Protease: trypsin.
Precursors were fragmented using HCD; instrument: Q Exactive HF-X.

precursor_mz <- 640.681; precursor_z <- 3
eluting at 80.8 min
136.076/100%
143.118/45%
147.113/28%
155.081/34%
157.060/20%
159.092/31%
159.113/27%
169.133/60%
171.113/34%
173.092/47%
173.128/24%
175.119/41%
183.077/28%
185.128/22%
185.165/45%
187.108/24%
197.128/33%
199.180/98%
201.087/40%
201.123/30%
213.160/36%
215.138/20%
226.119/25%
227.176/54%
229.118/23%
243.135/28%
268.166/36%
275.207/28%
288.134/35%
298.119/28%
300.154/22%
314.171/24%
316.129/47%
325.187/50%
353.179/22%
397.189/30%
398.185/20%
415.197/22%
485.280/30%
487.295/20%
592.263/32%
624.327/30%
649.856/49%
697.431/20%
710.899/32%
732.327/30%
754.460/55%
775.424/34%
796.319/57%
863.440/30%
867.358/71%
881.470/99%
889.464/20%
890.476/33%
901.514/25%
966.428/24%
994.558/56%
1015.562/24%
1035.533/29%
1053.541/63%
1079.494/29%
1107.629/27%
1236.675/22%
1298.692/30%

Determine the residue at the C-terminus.
Lysine [K].

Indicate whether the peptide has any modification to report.
Negative.

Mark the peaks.
mz,ion
136.08,immonium Y
881.47,y8
994.56,y9
173.09,a2
201.09,b2
775.42,y14++
710.90,y13++
183.08,b2-H2O
147.11,y1
275.21,y2
1107.63,y10
314.17,int. EAL
187.11,y3-NH3++
1236.68,y11
300.15,int. AVE
353.18,b4-H2O

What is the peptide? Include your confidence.
EAAVEALELLGATYVDKK
Posterior probability: 0.98

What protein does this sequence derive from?
Protein fem-1 homolog A (FEM1A, Q9BSK4), residues 295 to 312.

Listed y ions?
y1, y2, y8, y9, y10, y11, y13 and y14.